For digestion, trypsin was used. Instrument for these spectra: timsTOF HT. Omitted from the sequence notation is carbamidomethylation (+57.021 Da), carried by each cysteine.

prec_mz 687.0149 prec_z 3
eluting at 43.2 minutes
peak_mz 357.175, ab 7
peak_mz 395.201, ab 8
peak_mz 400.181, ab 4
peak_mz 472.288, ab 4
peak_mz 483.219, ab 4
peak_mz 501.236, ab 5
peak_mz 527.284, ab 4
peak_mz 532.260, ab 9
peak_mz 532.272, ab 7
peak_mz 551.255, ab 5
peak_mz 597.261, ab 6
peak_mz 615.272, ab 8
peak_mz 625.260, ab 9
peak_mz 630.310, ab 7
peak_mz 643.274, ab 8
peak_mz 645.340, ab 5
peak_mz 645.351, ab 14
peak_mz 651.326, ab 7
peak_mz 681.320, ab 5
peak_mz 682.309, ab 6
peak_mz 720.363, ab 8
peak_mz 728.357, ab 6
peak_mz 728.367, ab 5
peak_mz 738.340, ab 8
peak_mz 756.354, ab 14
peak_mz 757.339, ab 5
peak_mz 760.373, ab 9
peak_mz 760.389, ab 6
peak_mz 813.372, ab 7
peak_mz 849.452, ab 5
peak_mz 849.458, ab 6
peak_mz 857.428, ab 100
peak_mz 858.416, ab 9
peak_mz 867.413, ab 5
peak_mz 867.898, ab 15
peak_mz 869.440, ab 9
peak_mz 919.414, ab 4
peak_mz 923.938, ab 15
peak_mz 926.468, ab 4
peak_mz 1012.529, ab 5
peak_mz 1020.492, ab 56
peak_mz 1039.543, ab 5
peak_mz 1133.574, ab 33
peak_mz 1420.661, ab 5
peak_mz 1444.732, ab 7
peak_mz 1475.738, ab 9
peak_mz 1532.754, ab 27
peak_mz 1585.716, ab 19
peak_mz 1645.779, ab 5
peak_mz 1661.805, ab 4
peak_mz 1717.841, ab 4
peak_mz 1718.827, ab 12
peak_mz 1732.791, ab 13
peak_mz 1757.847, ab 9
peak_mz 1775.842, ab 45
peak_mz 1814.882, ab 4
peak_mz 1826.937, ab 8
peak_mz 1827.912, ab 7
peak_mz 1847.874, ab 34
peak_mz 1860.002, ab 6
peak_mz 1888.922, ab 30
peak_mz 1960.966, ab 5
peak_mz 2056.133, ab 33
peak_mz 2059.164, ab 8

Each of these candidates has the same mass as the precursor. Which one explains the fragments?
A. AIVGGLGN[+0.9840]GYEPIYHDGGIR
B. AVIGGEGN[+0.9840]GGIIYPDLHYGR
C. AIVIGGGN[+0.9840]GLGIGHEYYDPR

Chosen: B (AVIGGEGN[+0.9840]GGIIYPDLHYGR). Looking at matched b and y ions, we get 3 for A, 19 for B and 1 for C.

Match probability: 95%
What each peak is:
- internal IGGE, 357.175
- y3+, 395.201
- b6+, 527.284
- y4+, 532.260
- y18+++, 630.310
- y5+, 645.351
- b8-H2O+, 681.320
- b8-NH3+, 682.309
- a9+, 728.357
- b9-H2O+, 738.340
- b9+, 756.354
- y6+, 760.373
- b10+, 813.372
- y7+, 857.428
- b11+, 926.468
- y8+, 1020.492
- b12+, 1039.543
- y9+, 1133.574
- y13+, 1475.738
- y14+, 1532.754
- y15+, 1661.805
- y16+, 1718.827
- y17-H2O+, 1757.847
- y17+, 1775.842
- b18+, 1827.912
- y18+, 1888.922